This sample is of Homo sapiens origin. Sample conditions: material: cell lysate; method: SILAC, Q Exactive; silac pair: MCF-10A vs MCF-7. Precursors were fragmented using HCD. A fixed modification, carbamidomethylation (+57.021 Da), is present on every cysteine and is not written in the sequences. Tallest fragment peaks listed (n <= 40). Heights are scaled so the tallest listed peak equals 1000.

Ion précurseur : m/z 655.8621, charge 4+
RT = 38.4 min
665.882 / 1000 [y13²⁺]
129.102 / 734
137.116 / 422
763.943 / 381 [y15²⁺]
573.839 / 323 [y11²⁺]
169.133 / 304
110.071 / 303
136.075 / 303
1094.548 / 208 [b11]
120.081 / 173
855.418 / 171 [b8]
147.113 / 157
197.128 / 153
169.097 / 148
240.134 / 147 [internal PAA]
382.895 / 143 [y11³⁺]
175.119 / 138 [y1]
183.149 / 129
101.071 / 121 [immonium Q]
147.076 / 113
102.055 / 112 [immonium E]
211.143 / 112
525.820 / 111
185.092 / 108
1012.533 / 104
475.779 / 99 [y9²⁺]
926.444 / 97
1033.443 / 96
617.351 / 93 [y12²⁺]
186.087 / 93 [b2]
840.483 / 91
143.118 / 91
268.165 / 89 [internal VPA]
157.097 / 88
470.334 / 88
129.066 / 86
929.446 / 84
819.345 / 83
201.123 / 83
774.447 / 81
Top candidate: GQSEEKPVPAAPVPSPVAPAPVPSRR
Conf.: high, 90%
Modified residues: none; Formula: C116H190N34O35; Mass error: +2.3 ppm; Explained intensity: 42%; Bonds covered: 8 of 25; Precursor neutral mass: 2619.419 Da